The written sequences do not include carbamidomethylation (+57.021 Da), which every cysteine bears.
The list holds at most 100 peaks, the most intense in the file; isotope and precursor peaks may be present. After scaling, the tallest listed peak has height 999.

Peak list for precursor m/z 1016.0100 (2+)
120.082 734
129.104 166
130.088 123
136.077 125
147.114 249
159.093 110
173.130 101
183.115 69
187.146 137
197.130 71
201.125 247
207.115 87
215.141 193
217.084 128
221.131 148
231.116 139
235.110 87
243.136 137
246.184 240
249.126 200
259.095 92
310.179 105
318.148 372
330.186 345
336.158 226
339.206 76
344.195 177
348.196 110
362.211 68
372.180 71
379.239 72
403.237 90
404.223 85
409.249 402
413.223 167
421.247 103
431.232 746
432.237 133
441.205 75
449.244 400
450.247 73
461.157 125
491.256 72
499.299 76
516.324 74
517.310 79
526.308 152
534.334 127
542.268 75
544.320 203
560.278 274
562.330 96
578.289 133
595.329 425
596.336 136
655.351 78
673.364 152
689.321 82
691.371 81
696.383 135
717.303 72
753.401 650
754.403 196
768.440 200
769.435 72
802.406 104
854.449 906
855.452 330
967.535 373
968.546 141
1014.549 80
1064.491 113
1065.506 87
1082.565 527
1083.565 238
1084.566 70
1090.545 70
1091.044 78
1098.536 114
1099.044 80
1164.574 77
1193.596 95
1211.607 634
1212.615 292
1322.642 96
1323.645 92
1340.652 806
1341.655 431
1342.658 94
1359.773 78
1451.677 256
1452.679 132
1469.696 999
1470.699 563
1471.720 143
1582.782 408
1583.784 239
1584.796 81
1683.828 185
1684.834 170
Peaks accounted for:
* 147.11 = y1 +K
* 246.18 = y2 +V
* 409.25 = y3 +Y
* 595.33 = y4 +W
* 696.38 = y5 +T
* 753.40 = y6 +G
* 854.45 = y7 +T
* 967.54 = y8 +I
* 1082.57 = y9 +D
* 1211.61 = y10 +E
* 1340.65 = y11 +E
* 1469.70 = y12 +E
* 1582.78 = y13 +L
* 1683.83 = y14 +T
* 201.13 = b2 +LS
* 348.20 = b3 +F
* 449.24 = b4 +T
* 562.33 = b5 +L
* 691.37 = b6 +E
* 1064.49 = b9 +EED
* 129.10 = y1-H2O
* 130.09 = y1-NH3
* 1193.60 = y10-H2O
* 1322.64 = y11-H2O
* 1451.68 = y12-H2O
* 183.12 = b2-H2O
* 330.19 = b3-H2O
* 431.23 = b4-H2O
* 544.32 = b5-H2O
* 673.36 = b6-H2O
* 802.41 = b7-H2O
* 173.13 = a2
* 421.25 = a4
* 534.33 = a5
* 187.15 = int. TL-CO
* 197.13 = int. TL-H2O
* 207.12 = int. SF-CO
* 215.14 = int. TL
* 221.13 = int. FT-CO
* 231.12 = int. FT-H2O
* 235.11 = int. SF
* 243.14 = int. LE
* 249.13 = int. FT
* 259.10 = int. EE
* 318.15 = int. SFT-H2O
* 336.16 = int. SFT
* 362.21 = int. FTL
* 372.18 = int. LEE
* 491.26 = int. FTLE
* 120.08 = immonium F
* 136.08 = immonium Y
* 159.09 = immonium W
* 432.24 = b4-H2O M+1
* 450.25 = b4 M+1
* 596.34 = y4 M+1
* 754.40 = y6 M+1
* 855.45 = y7 M+1
* 968.55 = y8 M+1
* 1083.57 = y9 M+1
* 1084.57 = y9 M+2
* 1212.62 = y10 M+1
* 1323.65 = y11-H2O M+1
* 1341.66 = y11 M+1
* 1342.66 = y11 M+2
* 1452.68 = y12-H2O M+1
* 1470.70 = y12 M+1
* 1583.78 = y13 M+1
* 1584.80 = y13 M+2
* 1684.83 = y14 M+1
Best candidate: LSFTLEEEDITGTWYVK
Certainty: 99%
Mods: none
Formula: C94H139N19O31
Share of listed intensity explained: 84%
Bond coverage: 15 of 16

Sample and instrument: The sample material stems from Homo sapiens. Method used for fragmentation: HCD.